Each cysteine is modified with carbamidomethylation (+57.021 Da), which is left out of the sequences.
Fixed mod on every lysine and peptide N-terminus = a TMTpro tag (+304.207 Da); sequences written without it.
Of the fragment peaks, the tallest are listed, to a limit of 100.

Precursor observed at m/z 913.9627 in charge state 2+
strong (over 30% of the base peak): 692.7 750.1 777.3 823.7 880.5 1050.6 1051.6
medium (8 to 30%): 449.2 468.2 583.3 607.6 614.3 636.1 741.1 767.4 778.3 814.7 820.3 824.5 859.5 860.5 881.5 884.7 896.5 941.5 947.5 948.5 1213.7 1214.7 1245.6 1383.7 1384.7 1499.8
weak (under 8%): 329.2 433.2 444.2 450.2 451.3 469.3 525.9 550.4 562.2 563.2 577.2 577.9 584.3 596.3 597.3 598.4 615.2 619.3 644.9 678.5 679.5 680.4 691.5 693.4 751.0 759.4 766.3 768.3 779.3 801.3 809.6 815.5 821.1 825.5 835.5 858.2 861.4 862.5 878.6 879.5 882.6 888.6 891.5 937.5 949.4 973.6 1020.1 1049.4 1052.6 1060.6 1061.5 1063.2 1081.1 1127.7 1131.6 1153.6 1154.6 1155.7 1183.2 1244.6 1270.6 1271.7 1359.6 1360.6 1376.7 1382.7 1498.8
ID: YDPSIGIYGLDFY [very strong, 99%]
Modifications: only the fixed ones | Elemental formula: C82[13C]7H124N14[15N]2O25 | Theoretical neutral mass: 1825.9099 Da | Mass error: +0.5 ppm | Intensity explained: 34% | Backbone bonds with an ion: 10 of 12 | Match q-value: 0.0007 | Observed mass: 1825.911 Da | Cleavage: one end was not made by the enzyme
Assigned peaks: 329.2: y2 | 444.2: y3 | 468.2: b1 | 583.3: b2 | 584.3: b2 13C | 596.3: y5-H2O | 614.3: y5 | 759.4: y6-H2O | 767.4: b4 | 768.3: b4 13C | 777.3: y6 | 778.3: y6 13C | 880.5: b5 | 881.5: b5 13C | 937.5: b6 | 947.5: y8 | 1050.6: b7 | 1051.6: b7 13C | 1060.6: y9 | 1213.7: b8 | 1244.6: y11 | 1270.6: b9 | 1271.7: b9 13C | 1359.6: y12 | 1383.7: b10 | 1498.8: b11

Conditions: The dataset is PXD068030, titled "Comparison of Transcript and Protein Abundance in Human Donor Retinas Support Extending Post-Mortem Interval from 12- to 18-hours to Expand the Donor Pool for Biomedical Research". The sample was sourced from Homo sapiens. Protease: trypsin. Fragment spectra were generated by CID and measured on Orbitrap Eclipse. Fragment m/z values are accurate only to about 0.5.